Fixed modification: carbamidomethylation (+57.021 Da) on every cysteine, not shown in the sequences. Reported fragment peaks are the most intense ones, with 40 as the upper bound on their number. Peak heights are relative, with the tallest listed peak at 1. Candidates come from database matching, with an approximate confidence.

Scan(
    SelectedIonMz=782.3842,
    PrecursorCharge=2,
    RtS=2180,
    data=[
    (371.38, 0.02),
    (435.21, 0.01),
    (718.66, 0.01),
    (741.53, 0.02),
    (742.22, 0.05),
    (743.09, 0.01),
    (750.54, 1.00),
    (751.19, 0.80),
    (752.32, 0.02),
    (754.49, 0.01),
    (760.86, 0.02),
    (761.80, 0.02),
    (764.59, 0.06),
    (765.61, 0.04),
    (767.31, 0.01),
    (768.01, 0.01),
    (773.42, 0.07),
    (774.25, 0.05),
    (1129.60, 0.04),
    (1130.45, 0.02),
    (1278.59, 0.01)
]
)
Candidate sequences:
#1 REPCSGTVLELM(+15.99)R - weak
Neutral mass: 1562.754 Da
Fragment matches: 435.21 = y3, 1129.60 = b10, 773.42 = precursor-H2O²⁺, 1130.45 = b10+i

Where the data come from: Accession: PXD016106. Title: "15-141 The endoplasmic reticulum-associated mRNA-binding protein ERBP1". The sample derives from Trypanosoma brucei. The sample: material: bloodstream-form cells, affinity-purified protein complexes; extract: tandem affinity purification eluate. The sample was digested using trypsin. Measured on LTQ Orbitrap (CID). Low-resolution MS/MS; allow 0.5 m/z on fragment masses.